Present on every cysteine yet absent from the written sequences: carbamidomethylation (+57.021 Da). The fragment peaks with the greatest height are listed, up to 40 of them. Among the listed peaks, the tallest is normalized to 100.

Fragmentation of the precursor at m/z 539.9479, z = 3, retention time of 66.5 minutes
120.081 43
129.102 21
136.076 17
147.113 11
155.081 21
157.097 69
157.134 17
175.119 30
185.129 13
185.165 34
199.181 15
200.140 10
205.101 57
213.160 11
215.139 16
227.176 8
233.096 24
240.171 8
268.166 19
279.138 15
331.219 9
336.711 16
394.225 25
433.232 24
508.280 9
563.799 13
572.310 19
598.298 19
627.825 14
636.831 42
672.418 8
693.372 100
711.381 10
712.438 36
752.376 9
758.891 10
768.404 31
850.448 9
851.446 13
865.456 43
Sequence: TMLEQLDDVLERR [99%]
Molecular formula: C67H116N20O24S; Calculated mass: 1616.8192 Da; Precursor mass error: +1.6 ppm; Share of listed intensity explained: 46%; Protein's organism: Dehalobacter restrictus; Measured neutral mass: 1616.822 Da; Order taken from the database: L6-D7, V9-E11
Explained peaks:
693.372: y11++
205.101: a2
636.831: y10++
185.165: int VL-CO
175.119: y1
394.225: y6++
233.096: b2
572.310: y9++
336.711: y5++
627.825: y10-H2O++
563.799: y9-NH3++
213.160: int VL
758.891: y12++
508.280: y8++
331.219: y2
672.418: y5

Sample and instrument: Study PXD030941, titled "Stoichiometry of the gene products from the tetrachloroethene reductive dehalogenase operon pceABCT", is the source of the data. The sample was sourced from Dehalobacter restrictus. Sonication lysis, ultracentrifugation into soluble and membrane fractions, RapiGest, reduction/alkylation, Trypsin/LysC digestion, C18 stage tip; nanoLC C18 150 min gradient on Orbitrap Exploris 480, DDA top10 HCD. Peptides were produced with trypsin as the protease. These are HCD spectra acquired on Orbitrap Exploris 480.